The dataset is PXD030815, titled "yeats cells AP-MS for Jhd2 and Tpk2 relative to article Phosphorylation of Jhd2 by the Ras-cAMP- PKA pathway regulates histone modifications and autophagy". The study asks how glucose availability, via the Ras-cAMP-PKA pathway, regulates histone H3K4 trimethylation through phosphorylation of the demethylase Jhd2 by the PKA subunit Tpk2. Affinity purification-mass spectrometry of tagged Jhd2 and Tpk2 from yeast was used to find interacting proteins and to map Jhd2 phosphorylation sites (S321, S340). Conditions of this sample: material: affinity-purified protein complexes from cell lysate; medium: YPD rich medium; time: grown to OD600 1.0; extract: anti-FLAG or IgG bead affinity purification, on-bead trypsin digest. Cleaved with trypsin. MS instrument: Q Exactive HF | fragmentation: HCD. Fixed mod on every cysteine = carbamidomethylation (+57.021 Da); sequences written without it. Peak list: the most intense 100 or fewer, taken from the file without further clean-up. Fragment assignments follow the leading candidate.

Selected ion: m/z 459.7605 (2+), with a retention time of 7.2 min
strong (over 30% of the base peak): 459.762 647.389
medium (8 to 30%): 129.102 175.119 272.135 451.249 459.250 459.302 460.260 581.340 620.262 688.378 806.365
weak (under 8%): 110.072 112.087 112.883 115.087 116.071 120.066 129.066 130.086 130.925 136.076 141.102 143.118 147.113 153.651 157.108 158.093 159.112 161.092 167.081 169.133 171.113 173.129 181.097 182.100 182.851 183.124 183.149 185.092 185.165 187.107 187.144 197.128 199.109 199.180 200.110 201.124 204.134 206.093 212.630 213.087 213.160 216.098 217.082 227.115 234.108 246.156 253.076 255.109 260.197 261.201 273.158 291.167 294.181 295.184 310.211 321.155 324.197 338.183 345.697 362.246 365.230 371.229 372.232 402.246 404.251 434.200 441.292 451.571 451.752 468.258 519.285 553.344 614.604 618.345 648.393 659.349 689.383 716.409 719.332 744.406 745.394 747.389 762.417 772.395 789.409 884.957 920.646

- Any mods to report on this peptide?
  Negative.

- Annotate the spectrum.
  precursor 2+ at 459.762; y(5) at 647.389; precursor 2+ M+1 at 460.260; y(1) at 175.119; b(2) at 272.135; precursor-NH3 2+ at 451.249; b(5) at 581.340; immonium Y at 136.076; b(4) at 468.258; y(5) M+1 at 648.393; b(2)-NH3 at 255.109; b(6) at 744.406; a(6) at 716.409; a(5) at 553.344; y(2)-NH3 at 321.155; y(6) at 762.417; y(1)-NH3 at 158.093; immonium R-NH3 at 112.087; precursor-NH3 2+ M+1 at 451.752; y(1)-H2O at 157.108; y(6)-NH3 at 745.394; internal PVI at 310.211; y(5) 2+ at 324.197; y(2) at 338.183

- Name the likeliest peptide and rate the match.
  1. RDPVIYR (prob. 95%)

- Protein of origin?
  Glutamate--tRNA ligase, cytoplasmic (GUS1, P46655), residues 357 to 363.

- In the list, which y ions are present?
  y1, y2, y5 and y6.

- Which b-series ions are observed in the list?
  b2, b4, b5 and b6.